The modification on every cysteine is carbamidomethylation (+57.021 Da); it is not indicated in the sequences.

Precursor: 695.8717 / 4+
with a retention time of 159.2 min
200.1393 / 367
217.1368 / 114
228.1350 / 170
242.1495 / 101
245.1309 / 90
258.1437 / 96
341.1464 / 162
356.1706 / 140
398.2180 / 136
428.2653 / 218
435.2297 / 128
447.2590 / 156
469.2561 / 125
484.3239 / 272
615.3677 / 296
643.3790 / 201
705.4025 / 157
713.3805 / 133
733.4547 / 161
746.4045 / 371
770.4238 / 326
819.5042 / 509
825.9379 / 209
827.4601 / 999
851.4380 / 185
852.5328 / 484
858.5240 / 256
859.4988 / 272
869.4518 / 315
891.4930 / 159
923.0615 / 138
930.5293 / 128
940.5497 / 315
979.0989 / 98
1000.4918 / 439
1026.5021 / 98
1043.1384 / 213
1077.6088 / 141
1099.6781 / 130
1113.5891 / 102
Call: KWLPAGDTMLQMIAFHLPSPVTAQK
Confidence: 90%
Modifications: none; Formula: C128H202N32O33S2; Calculated mass: 2779.4553 Da; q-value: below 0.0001; Protein match: Elongation factor 2 (eef-2, P29691); Position in protein: 336-360; Protein's organism: Caenorhabditis elegans; Residues the ladder does not order: K1-L3, P4-T8, M12-F15, P18-S19, P20-V21, T22-K25
Fragment annotation: 447.2590 -> y4+; 643.3790 -> y6+; 827.4601 -> y8+; 940.5497 -> y9+; 1077.6088 -> y10+; 770.4238 -> y14++; 428.2653 -> b3+; 869.4518 -> b8+; 435.2297 -> b8++; 1000.4918 -> b9+; 1113.5891 -> b10+; 713.3805 -> b19+++; 258.1437 -> y2-NH3+; 825.9379 -> y15-NH3++; 851.4380 -> b8-H2O+; 217.1368 -> internal-ML-CO; 242.1495 -> internal-LQ; 245.1309 -> internal-ML; 341.1464 -> internal-PAGD; 356.1706 -> internal-AFH; 398.2180 -> internal-FHL; 469.2561 -> internal-IAFH

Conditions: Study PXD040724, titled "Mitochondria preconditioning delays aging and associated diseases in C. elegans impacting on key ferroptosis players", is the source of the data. The sample comes from Caenorhabditis elegans. Experimental condition: material: whole worms; extract: tryptic digest of worm lysate. Digestion was done with trypsin. Run on Q Exactive.